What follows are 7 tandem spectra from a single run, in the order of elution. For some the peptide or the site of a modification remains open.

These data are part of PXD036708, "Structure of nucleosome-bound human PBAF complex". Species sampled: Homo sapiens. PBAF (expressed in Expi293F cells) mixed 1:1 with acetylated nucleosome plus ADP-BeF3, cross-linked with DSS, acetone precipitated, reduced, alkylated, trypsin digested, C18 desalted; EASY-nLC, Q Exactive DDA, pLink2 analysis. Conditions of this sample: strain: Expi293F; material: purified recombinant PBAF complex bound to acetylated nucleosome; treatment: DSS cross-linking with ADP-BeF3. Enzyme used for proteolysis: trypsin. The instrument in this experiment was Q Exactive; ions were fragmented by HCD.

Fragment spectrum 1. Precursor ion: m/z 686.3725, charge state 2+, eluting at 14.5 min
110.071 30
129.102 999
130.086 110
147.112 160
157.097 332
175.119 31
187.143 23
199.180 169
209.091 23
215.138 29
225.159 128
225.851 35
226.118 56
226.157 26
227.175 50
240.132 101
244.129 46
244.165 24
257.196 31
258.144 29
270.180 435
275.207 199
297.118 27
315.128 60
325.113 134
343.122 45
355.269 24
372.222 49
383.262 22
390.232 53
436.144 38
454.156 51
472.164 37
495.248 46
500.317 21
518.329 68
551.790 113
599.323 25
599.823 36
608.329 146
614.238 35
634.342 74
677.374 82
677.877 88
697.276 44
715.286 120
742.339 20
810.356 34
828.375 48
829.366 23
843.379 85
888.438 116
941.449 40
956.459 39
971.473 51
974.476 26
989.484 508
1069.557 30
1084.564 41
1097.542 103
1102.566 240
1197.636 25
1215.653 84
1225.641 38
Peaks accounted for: 147.112 is y1 +K | 275.207 is y2 +K | 390.232 is y3 +D | 518.329 is y4 +K | 888.438 is y8 | 989.484 is y9 +T | 495.248 is y9²⁺ | 1102.566 is y10 +L | 551.790 is y10²⁺ | 1215.653 is y11 +L | 608.329 is y11²⁺ | 157.097 is b2 +GV | 270.180 is b3 +L | 383.262 is b4 +L | 1097.542 is b11 | 1225.641 is b12 +K | 130.086 is y1-NH3 | 257.196 is y2-H2O | 372.222 is y3-H2O | 500.317 is y4-H2O | 971.473 is y9-H2O | 1084.564 is y10-H2O | 1197.636 is y11-H2O | 599.323 is y11-H2O²⁺ | 599.823 is y11-NH3²⁺ | 129.102 is a2 | 355.269 is a4 | 677.374 is precursor-H2O²⁺ | 187.143 is LT-CO internal | 199.180 is LL-CO internal | 215.138 is LT internal | 227.175 is LL internal | 240.132 is EK-H2O internal | 244.129 is KD internal | 258.144 is EK internal | 343.122 is TD[-18.0106]GS internal | 677.877 is precursor-H2O²⁺+i
Assignment: GVLLTD[-18.0106]GSEKDKK (tentative, 40%); GVLLTDGS[-18.0106]EKDKK (doubtful, 25%); GVLLTDGSE[-18.0106]KDKK (doubtful, 15%); other (doubtful, 20%)
The site of the modification is ambiguous.
Protein match: SWI/SNF-related matrix-associated actin-dependent regulator of chromatin subfamily A member 4 (SMARCA4, P51532); Protein positions: 1015-1027

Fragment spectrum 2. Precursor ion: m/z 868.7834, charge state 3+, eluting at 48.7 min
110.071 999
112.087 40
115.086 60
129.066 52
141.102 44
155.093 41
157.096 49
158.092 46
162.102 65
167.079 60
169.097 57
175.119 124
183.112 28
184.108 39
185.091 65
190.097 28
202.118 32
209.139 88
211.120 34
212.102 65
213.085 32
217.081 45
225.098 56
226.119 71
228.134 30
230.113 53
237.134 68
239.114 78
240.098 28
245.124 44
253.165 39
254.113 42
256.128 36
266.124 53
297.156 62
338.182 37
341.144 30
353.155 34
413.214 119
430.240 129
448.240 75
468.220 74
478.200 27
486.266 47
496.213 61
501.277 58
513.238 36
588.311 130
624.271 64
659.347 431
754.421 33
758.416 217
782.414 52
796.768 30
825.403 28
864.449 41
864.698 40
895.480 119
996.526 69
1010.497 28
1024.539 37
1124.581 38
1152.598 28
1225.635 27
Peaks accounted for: 175.119 is y1 +R | 430.240 is y4 +PAS | 501.277 is y5 +A | 588.311 is y6 +S | 659.347 is y7 +A | 758.416 is y8 +V | 895.480 is y9 +H | 448.240 is y9²⁺ | 996.526 is y10 +T | 1124.581 is y11 +Q | 1225.635 is y12 +T | 217.081 is b2 +SE | 486.266 is b4 +IR | 782.414 is b7 +PQA | 1024.539 is b9 +IE | 1152.598 is b10 +Q | 158.092 is y1-NH3 | 245.124 is y2-NH3 | 413.214 is y4-NH3 | 754.421 is a7 | 141.102 is AP-CO internal | 169.097 is AP internal | 202.118 is QT-CO internal | 209.139 is HV-CO internal | 211.120 is TH-CO internal | 212.102 is QT-H2O internal | 226.119 is PQ internal | 228.134 is QV internal | 230.113 is QT internal | 237.134 is HV internal | 239.114 is TH internal | 256.128 is SAP internal | 297.156 is PQA internal | 338.182 is THV internal | 468.220 is TQTH internal | 110.071 is Imm-H | 112.087 is Imm-R-NH3
Assignment: SEIRPQAIEQVQTQTHVASAPASR (confident, 99%)
Precursor mass error: -5.1 ppm; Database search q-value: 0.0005; Protein match: AT-rich interactive domain-containing protein 2 (ARID2, Q68CP9); Protein positions: 479-502; Residues the ladder does not order: S1-E2, I3-R4, P5-A7, I8-E9, V11-Q12, P21-S23

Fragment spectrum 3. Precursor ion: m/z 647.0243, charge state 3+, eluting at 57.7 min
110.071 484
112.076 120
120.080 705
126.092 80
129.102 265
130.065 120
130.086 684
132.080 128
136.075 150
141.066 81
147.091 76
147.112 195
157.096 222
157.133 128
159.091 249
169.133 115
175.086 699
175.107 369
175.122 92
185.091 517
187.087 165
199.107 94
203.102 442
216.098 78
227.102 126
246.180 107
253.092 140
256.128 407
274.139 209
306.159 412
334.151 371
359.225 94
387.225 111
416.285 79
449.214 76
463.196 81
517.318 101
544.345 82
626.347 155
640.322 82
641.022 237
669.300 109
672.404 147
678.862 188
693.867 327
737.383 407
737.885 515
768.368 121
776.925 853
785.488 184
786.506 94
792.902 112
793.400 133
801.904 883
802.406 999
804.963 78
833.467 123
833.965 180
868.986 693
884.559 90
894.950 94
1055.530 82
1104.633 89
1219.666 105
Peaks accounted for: 147.112 is y1 +K | 246.180 is y2 +V | 416.285 is y4 +GI | 544.345 is y5 +Q | 672.404 is y6 +Q | 785.488 is y7 +L | 884.559 is y8 +V | 1104.633 is y10 +GY | 1219.666 is y11 +D | 678.862 is y12²⁺ +H | 776.925 is y14²⁺ +PV | 833.467 is y15²⁺ +I | 868.986 is y16²⁺ +A | 203.102 is b2 +TT | 274.139 is b3 +A | 387.225 is b4 +I | 129.102 is y1-H2O | 130.086 is y1-NH3 | 185.091 is b2-H2O | 256.128 is b3-H2O | 175.107 is a2 | 359.225 is a4 | 641.022 is precursor-H2O³⁺ | 253.092 is HD internal | 449.214 is PVHD internal | 669.300 is PVHDGY internal | 110.071 is Imm-H | 136.075 is Imm-Y | 833.965 is y15²⁺+i
Assignment: TTAIPVHDGYVLQQGIVK (confident, 99%)
Precursor mass error: -3.3 ppm; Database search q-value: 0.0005; Residues the ladder does not order: P5-V6, G9-Y10, G15-I16

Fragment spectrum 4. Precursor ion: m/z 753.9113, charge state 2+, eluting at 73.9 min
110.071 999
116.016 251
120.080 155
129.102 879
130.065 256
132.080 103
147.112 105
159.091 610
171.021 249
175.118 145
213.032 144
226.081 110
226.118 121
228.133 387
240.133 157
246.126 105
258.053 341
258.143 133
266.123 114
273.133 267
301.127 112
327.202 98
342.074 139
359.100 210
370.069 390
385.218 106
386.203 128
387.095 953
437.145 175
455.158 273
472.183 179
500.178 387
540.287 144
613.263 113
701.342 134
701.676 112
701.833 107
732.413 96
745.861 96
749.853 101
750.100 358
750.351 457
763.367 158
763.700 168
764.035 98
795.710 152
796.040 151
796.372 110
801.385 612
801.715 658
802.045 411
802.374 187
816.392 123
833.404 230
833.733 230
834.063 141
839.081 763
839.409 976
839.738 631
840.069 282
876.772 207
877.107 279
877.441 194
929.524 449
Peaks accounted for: none
Assignment: unknown

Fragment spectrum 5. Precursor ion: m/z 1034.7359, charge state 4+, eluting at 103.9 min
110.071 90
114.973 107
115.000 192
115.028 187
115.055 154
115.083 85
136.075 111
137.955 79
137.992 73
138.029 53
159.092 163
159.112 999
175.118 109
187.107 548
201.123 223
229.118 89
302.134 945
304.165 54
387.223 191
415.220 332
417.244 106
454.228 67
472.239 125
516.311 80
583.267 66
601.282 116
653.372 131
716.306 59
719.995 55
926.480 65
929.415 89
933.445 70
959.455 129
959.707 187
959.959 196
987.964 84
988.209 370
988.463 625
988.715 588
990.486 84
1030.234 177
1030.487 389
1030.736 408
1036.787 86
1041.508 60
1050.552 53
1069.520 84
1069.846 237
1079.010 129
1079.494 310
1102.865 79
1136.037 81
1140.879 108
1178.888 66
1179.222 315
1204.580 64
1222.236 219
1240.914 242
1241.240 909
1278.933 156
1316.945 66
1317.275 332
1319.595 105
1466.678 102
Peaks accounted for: 175.118 is y1 +R | 304.165 is y2 +E | 417.244 is y3 +I | 516.311 is y4 +V | 653.372 is y5 +H | 926.480 is y7 +C[+57.0215]I | 1041.508 is y8 +N[+0.9840] | 1204.580 is y9 +Y | 1319.595 is y10 +D | 1466.678 is y11 +F | 1079.494 is y17²⁺ | 719.995 is y17³⁺ | 1136.037 is y18²⁺ +I | 1069.846 is y26³⁺ | 1102.865 is y27³⁺ +V | 1140.879 is y28³⁺ +N | 1179.222 is y29³⁺ +D | 1222.236 is y30³⁺ +E | 1241.240 is y31³⁺ +G | 1278.933 is y32³⁺ +L | 959.455 is y32⁴⁺ | 1317.275 is y33³⁺ +D | 988.209 is y33⁴⁺ | 187.107 is b2 +SV | 302.134 is b3 +D | 415.220 is b4 +L | 472.239 is b5 +G | 601.282 is b6 +E | 716.306 is b7 +D | 929.415 is b9 +NV | 1030.487 is b10 +T | 933.445 is b17²⁺ | 454.228 is b5-H2O | 583.267 is b6-H2O | 159.112 is a2 | 387.223 is a4 | 1030.234 is precursor-H2O⁴⁺ | 201.123 is VT internal | 229.118 is DL internal | 110.071 is Imm-H | 136.075 is Imm-Y | 159.092 is Imm-W | 959.707 is y32⁴⁺+i | 959.959 is y32⁴⁺+2i | 988.463 is y33⁴⁺+i | 988.715 is y33⁴⁺+2i
Assignment: SVDLGEDNVTEQTNHIIIPSYASWFDYN[+0.9840]C[+57.0215]IHVIER (confident, 98%)
Precursor mass error: -3.0 ppm; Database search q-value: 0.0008; Protein match: SWI/SNF complex subunit SMARCC1 (SMARCC1, Q92922); Protein positions: 434-468; Residues the ladder does not order: S1-V2, E11-I17, P19-W24, C29-I30

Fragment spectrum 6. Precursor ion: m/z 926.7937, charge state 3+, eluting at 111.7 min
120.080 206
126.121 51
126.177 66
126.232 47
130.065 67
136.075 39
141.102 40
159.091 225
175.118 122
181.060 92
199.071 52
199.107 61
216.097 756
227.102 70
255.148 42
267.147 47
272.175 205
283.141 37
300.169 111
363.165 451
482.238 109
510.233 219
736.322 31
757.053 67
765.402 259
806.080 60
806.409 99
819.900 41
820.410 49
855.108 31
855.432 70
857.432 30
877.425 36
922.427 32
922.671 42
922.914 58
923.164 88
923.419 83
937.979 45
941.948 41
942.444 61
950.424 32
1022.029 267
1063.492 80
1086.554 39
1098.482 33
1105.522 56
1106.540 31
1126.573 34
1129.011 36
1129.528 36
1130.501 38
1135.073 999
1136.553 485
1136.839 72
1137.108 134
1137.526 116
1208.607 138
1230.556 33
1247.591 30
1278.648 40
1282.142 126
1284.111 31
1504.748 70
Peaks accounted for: 175.118 is y1 +R | 765.402 is y6 | 937.979 is y16²⁺ | 1022.029 is y18²⁺ +PA | 1086.554 is y19²⁺ +E | 1135.073 is y20²⁺ +P | 1208.607 is y21²⁺ +F | 806.080 is y21³⁺ | 1282.142 is y22²⁺ +F | 216.097 is b2 +SQ | 363.165 is b3 +F | 510.233 is b4 +F | 736.322 is b6 +PE | 199.071 is b2-NH3 | 482.238 is a4 | 199.107 is PE-CO internal | 227.102 is PE internal | 272.175 is LW-CO internal | 283.141 is PAGG internal | 300.169 is LW internal | 120.080 is Imm-F | 159.091 is Imm-W | 806.409 is y21³⁺+i
Assignment: SQFFPEPAGGLWSIRPQN[+0.9840]GWSFIR (fairly confident, 85%); other (doubtful, 15%)
Precursor mass error: -4.4 ppm; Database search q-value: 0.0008; Protein match: Chromatin-remodeling ATPase INO80 (INO80, Q9ULG1); Protein positions: 1066-1089; Residues the ladder does not order: S1-Q2, P7-A8, G9-N18, G19-I23

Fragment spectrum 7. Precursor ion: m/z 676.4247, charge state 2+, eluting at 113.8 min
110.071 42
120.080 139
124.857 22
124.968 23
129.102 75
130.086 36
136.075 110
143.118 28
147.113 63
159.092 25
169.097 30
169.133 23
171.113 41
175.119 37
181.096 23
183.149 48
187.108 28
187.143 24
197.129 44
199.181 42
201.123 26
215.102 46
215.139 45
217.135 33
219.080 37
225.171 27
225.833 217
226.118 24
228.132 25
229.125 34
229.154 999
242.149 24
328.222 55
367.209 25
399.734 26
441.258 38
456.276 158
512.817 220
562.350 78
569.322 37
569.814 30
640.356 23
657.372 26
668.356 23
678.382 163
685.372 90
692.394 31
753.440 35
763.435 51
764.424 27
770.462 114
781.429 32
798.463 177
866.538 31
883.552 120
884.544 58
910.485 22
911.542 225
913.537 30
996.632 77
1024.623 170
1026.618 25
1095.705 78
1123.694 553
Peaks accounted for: 229.154 is y2 +PL | 328.222 is y3 +V | 441.258 is b4 | 685.372 is b6 +PF | 798.463 is b7 +L | 399.734 is b7²⁺ | 911.542 is b8 +I | 456.276 is b8²⁺ | 1024.623 is b9 +I | 512.817 is b9²⁺ | 1123.694 is b10 +V | 562.350 is b10²⁺ | 367.209 is b3-NH3 | 781.429 is b7-NH3 | 770.462 is a7 | 883.552 is a8 | 996.632 is a9 | 1095.705 is a10 | 169.133 is VP-CO internal | 197.129 is VP internal | 228.132 is IN internal | 120.080 is Imm-F
Assignment: RINGPFLIIVPL (confident, 99%)
Precursor mass error: -2.9 ppm; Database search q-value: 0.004; Protein match: SWI/SNF-related matrix-associated actin-dependent regulator of chromatin subfamily A member 4 (SMARCA4, P51532); Protein positions: 801-812; Residues the ladder does not order: R1-G4, P5-F6, P11-L12